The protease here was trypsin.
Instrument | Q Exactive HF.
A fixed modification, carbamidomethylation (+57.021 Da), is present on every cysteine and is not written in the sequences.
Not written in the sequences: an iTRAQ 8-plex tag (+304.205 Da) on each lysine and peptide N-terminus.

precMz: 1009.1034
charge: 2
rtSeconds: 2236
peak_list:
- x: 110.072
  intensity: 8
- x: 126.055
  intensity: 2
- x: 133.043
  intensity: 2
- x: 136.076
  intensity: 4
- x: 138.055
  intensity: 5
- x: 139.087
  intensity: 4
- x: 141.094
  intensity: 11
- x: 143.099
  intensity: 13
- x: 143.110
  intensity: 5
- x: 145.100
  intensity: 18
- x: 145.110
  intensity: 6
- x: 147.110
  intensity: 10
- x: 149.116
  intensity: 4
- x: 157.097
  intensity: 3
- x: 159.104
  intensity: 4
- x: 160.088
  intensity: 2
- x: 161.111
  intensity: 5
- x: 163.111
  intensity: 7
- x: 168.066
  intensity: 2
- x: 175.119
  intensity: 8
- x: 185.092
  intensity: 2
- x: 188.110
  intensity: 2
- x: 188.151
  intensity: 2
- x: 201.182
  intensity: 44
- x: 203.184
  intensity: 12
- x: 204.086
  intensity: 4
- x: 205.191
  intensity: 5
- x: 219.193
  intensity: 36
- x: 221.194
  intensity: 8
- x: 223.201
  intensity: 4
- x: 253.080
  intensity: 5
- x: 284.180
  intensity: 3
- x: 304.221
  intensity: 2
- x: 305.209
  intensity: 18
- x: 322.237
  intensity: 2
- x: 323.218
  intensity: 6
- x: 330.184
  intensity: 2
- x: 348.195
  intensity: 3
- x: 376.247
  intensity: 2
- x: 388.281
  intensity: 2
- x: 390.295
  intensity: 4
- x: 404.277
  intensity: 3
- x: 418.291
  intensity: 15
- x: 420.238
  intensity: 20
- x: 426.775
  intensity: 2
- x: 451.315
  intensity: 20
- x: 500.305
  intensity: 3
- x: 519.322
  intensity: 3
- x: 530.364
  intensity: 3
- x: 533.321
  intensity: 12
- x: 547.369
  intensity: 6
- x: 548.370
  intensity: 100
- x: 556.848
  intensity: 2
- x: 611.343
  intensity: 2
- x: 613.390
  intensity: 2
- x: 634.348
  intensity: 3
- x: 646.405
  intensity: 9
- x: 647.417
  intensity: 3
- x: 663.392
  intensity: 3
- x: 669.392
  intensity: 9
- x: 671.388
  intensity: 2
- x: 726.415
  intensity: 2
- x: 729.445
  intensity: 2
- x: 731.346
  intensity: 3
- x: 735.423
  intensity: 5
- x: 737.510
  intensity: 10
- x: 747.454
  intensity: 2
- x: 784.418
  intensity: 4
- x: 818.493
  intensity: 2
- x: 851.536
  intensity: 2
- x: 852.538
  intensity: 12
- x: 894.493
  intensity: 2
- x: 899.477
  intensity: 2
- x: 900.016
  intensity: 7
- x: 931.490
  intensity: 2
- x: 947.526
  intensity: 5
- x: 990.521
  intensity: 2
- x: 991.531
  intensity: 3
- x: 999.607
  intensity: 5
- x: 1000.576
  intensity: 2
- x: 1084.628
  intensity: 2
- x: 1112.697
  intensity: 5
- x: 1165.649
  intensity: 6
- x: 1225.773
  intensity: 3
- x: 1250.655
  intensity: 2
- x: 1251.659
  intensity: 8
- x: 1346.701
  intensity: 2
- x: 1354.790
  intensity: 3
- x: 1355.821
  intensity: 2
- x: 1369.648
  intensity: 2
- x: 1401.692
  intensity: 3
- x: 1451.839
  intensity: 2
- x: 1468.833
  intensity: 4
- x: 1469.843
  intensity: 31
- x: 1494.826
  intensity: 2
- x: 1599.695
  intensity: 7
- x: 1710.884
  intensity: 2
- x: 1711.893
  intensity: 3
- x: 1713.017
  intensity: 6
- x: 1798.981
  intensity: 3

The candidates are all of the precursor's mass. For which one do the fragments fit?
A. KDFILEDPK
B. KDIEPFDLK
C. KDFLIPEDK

Answer: A, KDFILEDPK.

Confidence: 99%
Matched peaks:
y_2	548.370
b_7	1469.843
y_1	451.315
b_2	852.538
b_1	737.510
b_6-NH3++	669.392
b_4	1112.697
b_3	999.607
b_7++	735.423
b_5	1225.773
y_3	663.392
b_4++	556.848
b_7-H2O++	726.415
b_5++	613.390
b_7-H2O	1451.839